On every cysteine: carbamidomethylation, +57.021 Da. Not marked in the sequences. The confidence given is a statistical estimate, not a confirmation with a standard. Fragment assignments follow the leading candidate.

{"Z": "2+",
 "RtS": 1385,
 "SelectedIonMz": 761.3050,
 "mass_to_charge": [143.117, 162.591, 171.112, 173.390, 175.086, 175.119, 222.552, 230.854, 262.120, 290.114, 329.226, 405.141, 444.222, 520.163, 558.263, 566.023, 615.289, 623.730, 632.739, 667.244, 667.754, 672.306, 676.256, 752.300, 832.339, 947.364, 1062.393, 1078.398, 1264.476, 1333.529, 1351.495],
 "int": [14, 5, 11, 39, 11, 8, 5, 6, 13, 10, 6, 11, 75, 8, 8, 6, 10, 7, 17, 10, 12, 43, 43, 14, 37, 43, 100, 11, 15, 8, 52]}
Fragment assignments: 143.117 = a2, 171.112 = b2, 175.119 = y1, 262.120 = internal SW(ox)-CO, 290.114 = internal SW(ox), 405.141 = internal SW(ox)D, 444.222 = y4, 558.263 = y5, 615.289 = y6, 623.730 = y11-H2O^2+, 632.739 = y11^2+, 667.244 = y12-H2O^2+, 672.306 = y7, 676.256 = y12^2+, 752.300 = p-H2O^2+, 832.339 = y8, 947.364 = y9, 1062.393 = y10, 1078.398 = b10, 1264.476 = y11, 1351.495 = y12
Proposed peptide: AVSW(ox)DDCGGNPGDR
Assignment confidence: good, 90%
Theoretical neutral mass: 1520.5950 Da | Precursor error: +0.3 ppm | Explained intensity: 84% | Bond coverage: 10 of 13 | Observed mass: 1520.595 Da | Order not shown by the fragments: A1-V2, P11-D13

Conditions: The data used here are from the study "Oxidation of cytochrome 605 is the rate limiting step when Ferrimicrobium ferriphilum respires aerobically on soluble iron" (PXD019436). Organism of origin: Ferrimicrobium acidiphilum DSM 19497. Sample details: run type: fraction series; strain: DSM 19497; material: cells; fraction: basic reverse phase fraction 03. Digest: trypsin. The instrument in this experiment was Orbitrap Fusion; ions were fragmented by HCD.